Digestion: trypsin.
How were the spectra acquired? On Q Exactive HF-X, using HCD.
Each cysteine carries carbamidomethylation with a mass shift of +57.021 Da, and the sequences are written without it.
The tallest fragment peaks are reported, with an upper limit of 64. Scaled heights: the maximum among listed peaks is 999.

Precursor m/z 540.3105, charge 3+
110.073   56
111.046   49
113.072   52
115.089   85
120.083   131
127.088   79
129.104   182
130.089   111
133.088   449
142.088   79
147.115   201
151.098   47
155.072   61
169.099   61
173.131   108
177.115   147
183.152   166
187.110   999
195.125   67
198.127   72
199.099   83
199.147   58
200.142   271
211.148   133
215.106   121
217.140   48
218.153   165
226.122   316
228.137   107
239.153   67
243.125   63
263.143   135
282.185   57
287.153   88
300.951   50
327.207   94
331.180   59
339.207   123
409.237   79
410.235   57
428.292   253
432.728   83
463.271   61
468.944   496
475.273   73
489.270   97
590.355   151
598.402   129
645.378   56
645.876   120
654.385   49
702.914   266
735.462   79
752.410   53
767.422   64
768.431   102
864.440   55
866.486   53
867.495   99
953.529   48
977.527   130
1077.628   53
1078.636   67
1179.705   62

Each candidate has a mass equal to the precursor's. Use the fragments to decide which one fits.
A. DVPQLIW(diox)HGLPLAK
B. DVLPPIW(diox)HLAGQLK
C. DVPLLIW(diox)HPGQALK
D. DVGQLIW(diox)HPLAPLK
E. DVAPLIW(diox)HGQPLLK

Best fit: A

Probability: 90%
Marked peaks: y1 147.115 | y2 218.153 | y4 428.292 | y6 598.402 | y7 735.462 | y8 953.529 | y10 1179.705 | y10^2+ 590.355 | y11^2+ 654.385 | y12^2+ 702.914 | y12^3+ 468.944 | b2 215.106 | y1-18 129.104 | y1-17 130.089 | y2-18 200.142 | y11-17^2+ 645.876 | a2 187.110 | internal-PLA 282.185 | internal-PQL 339.207 | H immonium 110.073